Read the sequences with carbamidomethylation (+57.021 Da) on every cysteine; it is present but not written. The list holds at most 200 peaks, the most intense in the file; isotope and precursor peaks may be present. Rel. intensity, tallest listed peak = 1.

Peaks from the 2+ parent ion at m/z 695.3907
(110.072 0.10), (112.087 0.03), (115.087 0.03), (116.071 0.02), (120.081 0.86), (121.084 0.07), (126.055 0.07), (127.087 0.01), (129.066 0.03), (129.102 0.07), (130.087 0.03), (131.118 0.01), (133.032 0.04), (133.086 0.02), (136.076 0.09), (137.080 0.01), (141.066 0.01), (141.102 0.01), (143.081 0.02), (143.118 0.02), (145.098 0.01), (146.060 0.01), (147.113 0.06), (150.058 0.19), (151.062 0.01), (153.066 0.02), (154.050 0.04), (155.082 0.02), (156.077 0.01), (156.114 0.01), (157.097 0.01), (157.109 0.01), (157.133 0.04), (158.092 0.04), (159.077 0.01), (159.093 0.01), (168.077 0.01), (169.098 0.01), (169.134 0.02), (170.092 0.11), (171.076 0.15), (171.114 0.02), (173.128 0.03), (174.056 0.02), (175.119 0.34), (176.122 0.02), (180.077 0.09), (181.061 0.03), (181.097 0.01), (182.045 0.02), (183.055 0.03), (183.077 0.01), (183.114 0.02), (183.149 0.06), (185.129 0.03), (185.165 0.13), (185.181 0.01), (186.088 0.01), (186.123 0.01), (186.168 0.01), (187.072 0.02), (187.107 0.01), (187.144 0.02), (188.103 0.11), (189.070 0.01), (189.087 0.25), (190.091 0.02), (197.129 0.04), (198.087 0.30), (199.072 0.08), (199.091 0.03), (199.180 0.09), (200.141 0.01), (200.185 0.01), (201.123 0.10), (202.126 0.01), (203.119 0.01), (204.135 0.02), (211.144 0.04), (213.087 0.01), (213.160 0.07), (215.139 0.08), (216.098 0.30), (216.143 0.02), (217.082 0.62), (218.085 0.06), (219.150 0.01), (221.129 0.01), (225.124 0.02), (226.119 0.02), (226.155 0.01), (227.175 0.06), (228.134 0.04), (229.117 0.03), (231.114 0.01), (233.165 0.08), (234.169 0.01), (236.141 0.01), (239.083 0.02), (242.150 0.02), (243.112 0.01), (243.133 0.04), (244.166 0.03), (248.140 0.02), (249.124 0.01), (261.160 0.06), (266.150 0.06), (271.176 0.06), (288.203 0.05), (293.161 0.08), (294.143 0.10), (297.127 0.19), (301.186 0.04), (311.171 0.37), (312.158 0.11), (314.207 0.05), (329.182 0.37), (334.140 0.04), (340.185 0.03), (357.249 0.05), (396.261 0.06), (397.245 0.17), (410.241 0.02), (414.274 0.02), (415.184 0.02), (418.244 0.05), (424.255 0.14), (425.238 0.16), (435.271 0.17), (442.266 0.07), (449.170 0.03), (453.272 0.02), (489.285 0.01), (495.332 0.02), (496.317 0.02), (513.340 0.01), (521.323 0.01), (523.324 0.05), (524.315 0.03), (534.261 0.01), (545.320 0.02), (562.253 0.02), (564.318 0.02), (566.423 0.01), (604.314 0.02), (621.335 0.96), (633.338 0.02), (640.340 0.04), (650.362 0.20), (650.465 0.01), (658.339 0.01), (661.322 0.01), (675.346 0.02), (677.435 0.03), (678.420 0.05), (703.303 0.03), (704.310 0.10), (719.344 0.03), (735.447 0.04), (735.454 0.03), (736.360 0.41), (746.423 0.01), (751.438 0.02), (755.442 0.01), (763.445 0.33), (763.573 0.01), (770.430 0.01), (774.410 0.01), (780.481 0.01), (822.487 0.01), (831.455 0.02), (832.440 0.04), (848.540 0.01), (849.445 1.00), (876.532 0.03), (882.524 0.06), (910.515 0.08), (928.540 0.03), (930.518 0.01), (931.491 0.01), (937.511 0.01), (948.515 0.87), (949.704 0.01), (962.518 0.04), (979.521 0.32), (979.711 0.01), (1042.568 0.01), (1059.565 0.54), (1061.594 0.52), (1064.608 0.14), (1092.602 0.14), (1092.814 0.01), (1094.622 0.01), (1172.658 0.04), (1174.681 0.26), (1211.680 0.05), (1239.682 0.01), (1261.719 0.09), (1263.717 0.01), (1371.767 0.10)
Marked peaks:
- R-NH3 immonium, 112.087
- F immonium, 120.081
- F immonium 13C, 121.084
- y1-H2O, 157.109
- y1-NH3, 158.092
- int(GE-CO), 159.077
- int(SL-CO), 173.128
- y1, 175.119
- y1 13C, 176.122
- int(SL-H2O), 183.114
- int(LV-CO), 185.165
- int(GE), 187.072
- a2, 188.103
- b2-H2O, 198.087
- b2-NH3, 199.072
- b2-H2O 13C, 199.091
- int(LL-CO), 199.180
- int(LL-CO) 13C, 200.185
- int(SL), 201.123
- int(SL) 13C, 202.126
- int(LV), 213.160
- b2, 216.098
- int(LL), 227.175
- int(LD), 229.117
- int(FL-CO), 233.165
- int(FL-CO) 13C, 234.169
- int(FL), 261.160
- y2-NH3, 271.176
- y2, 288.203
- a3, 301.186
- b3-H2O, 311.171
- b3-NH3, 312.158
- int(SLL), 314.207
- b3, 329.182
- int(GEF), 334.140
- a4, 414.274
- int(LDGE), 415.184
- y3-NH3, 418.244
- b4-H2O, 424.255
- b4-NH3, 425.238
- y3, 435.271
- b4, 442.266
- int(DGEF), 449.170
- b5-H2O, 523.324
- y4, 564.318
- y5-NH3, 604.314
- y5, 621.335
- y6, 736.360
- b7-H2O, 751.438
- y7, 849.445
- y8-NH3, 931.491
- y8, 948.515
- y9, 1061.594
- y10, 1174.681
- y11, 1261.719
Hits:
* QSLLVLDGEFLR	high
Modified residues: none
Formula: C63H104N16O19
Precursor mass error: +0.3 ppm
Explained intensity: 57%
Backbone bonds with an ion: 11 of 11
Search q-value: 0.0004
Neutral mass: 1388.767 Da
Order not fixed by the main ion series: none

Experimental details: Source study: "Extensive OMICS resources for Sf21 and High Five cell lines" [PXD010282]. Organisms in this study: Spodoptera frugiperda and Trichoplusia ni. Sample conditions: strain: Sf21; material: cells; extract: tryptic peptides, high pH reversed-phase prefractionated; method: MaxQuant Andromeda peak list, HCD FTMS. The sample was digested using trypsin. The software merged each recognised isotope cluster into one peak at charge 1.